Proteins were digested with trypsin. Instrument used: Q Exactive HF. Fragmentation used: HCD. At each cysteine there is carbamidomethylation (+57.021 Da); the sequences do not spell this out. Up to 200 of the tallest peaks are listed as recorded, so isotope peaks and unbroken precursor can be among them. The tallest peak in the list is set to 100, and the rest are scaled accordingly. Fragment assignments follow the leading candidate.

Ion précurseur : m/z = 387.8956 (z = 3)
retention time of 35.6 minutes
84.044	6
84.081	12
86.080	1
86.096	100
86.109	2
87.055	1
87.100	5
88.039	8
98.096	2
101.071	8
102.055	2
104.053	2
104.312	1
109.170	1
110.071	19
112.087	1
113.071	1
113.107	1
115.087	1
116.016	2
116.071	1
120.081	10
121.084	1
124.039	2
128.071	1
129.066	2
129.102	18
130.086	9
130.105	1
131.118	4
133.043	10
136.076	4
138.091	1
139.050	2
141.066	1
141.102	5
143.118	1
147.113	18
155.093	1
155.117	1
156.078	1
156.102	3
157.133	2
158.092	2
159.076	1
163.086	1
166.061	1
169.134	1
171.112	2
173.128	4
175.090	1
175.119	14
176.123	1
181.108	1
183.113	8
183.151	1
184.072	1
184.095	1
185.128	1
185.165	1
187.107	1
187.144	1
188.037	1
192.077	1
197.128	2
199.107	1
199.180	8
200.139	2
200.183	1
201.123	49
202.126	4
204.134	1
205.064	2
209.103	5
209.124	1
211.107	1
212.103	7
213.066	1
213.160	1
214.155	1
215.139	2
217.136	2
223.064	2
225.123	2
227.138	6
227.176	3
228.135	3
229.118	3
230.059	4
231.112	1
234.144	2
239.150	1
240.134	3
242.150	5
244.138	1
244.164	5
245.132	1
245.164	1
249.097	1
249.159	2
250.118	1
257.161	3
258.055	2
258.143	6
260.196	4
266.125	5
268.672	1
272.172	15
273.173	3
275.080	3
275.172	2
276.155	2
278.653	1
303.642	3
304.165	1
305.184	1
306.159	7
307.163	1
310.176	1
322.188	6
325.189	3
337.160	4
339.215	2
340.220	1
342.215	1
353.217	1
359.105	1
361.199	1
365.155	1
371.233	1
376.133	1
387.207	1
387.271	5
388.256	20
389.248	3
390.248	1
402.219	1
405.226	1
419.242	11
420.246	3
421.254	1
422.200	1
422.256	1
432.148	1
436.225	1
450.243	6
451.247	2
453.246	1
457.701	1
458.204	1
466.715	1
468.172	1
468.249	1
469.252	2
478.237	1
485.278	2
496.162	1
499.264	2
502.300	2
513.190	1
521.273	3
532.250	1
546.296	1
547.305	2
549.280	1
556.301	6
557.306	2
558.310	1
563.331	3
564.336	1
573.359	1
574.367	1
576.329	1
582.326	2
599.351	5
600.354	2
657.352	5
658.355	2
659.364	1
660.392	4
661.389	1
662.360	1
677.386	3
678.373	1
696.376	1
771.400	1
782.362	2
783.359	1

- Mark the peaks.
  immonium L/I 86.096
immonium H 110.071
y1 147.113
y1-18 129.102
immonium K-17 84.081
y1-17 130.086
immonium Q 101.071
immonium Q-17 84.044
b4 450.243
y2-17 258.143
b3 322.188
immonium L/I+i 87.100
y5 599.351
int(AHQ) 337.160
b6 660.392
int(LPN) 325.189
b5 563.331
y2-18 257.161
a2 157.133
y2 275.172
y4 502.300
y5+i 600.354
b4+i 451.247
y4-17 485.278
y5-17 582.326
int(QLPN) 453.246
b5+i 564.336
y2(2+) 138.091
b6+i 661.389
immonium N 87.055
y3-17 371.233
y1-18+i 130.105
b2 185.128

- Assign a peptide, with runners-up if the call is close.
  LAHQLPNLQK 99%

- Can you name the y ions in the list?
  y1, y2, y4 and y5.

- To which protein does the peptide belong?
  F-box/LRR-repeat protein 4 (FBXL4, Q9UKA2, Homo sapiens), residues 528 to 537.

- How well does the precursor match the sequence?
  m/z calculated: 387.8961. Resulting error: -1.4 ppm.